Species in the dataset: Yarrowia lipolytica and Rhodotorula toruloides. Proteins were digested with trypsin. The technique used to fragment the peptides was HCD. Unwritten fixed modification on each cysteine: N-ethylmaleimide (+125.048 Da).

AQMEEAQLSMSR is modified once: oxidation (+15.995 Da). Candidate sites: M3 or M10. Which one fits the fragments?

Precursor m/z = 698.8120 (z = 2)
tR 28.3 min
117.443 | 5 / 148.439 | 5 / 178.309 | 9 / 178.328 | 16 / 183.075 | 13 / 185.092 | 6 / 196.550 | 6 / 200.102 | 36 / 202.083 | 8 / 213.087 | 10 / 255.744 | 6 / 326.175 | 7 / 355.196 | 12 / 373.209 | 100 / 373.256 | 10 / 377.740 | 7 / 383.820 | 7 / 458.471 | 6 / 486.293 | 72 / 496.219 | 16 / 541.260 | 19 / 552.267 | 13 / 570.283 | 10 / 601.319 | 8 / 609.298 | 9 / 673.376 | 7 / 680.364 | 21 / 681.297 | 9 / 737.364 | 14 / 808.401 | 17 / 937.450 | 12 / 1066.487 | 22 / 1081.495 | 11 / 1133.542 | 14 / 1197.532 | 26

The evidence from y4+ at 496.219, y7+ at 808.401 and y9+ at 1066.487 fits M10 and not M3. Modified at M10: AQMEEAQLSM[+15.9949]SR.

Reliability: 99%
Assignments: 496.219 [y4+], 609.298 [y5+], 737.364 [y6+], 808.401 [y7+], 937.450 [y8+], 1066.487 [y9+], 1197.532 [y10+], 200.102 [b2+], 183.075 [b2-NH3+]